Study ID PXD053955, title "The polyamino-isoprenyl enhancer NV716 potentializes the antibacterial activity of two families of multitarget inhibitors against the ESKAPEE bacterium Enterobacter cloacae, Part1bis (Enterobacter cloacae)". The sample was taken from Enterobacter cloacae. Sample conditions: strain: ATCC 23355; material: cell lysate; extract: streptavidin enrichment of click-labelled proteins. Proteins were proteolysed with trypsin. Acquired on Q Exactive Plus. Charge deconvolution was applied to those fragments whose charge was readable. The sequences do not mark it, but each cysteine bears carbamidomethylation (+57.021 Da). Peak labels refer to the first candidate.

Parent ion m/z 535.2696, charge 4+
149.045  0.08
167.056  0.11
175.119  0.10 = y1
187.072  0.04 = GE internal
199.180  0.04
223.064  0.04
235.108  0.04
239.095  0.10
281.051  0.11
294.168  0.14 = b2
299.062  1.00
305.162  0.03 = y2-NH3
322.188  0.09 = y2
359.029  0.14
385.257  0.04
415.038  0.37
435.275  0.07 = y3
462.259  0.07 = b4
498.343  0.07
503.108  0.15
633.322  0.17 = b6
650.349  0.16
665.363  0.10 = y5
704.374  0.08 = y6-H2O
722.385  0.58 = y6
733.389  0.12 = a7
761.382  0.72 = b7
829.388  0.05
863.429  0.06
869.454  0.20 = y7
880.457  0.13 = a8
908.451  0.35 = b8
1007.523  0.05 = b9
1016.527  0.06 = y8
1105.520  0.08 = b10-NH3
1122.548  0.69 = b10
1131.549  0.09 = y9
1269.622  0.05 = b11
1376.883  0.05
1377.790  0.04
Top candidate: RHPAGNQFVDFFGETLFR - almost certain
PTMs: none; Molecular formula: C99H140N28O26; Precursor error: -0.0 ppm; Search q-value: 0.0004; Measured neutral mass: 2137.049 Da; Order taken from the database: R1-H2, P3-A4, G5-N6, E14-T15